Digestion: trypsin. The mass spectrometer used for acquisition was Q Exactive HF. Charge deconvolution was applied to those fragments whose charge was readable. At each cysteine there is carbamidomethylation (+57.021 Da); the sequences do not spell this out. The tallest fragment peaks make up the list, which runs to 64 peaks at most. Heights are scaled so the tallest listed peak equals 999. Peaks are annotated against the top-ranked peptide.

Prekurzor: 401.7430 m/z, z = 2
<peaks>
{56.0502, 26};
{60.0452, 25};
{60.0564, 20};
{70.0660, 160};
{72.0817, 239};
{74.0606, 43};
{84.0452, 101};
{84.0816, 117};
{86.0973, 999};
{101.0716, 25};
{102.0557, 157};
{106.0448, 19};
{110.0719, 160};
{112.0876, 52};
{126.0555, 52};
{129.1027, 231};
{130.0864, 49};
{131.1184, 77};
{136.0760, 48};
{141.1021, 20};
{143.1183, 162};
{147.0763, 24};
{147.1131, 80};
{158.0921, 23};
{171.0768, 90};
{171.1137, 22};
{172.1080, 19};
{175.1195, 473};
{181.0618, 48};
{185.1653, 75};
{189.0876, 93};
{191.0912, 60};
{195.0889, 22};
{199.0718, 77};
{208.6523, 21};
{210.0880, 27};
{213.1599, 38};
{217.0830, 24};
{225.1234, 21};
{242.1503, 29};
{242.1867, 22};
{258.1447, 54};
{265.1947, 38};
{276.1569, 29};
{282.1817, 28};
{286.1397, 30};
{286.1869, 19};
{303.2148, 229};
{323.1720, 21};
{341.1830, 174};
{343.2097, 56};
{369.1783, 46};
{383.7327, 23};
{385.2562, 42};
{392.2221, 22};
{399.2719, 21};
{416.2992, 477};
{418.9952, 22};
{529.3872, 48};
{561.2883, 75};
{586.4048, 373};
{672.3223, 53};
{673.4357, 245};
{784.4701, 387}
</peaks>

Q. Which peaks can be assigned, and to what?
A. y1 +R at 175.1195; y2 +K at 303.2148; y3 +I at 416.2992; y4 +I at 529.3872; y4++ at 265.1947; y5 +G at 586.4048; y6 +S at 673.4357; b2 +ES at 217.0830; y1-NH3 at 158.0921; y2-NH3 at 286.1869; y3-NH3 at 399.2719; b2-H2O at 199.0718; b4-H2O at 369.1783; a1 at 102.0557; a2 at 189.0876; internal GI-CO at 143.1183; internal GI at 171.1137; internal IK at 242.1867; internal SGI at 258.1447; Imm-S at 60.0452; Imm-E-H2O at 84.0452; Imm-K-NH3 at 84.0816; Imm-L/I at 86.0973; Imm-R-NH3 at 112.0876

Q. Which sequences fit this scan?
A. ESGIIKR (0.99)

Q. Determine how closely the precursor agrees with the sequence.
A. The theoretical value, m/z 401.7427, yields a relative error of +0.7 ppm.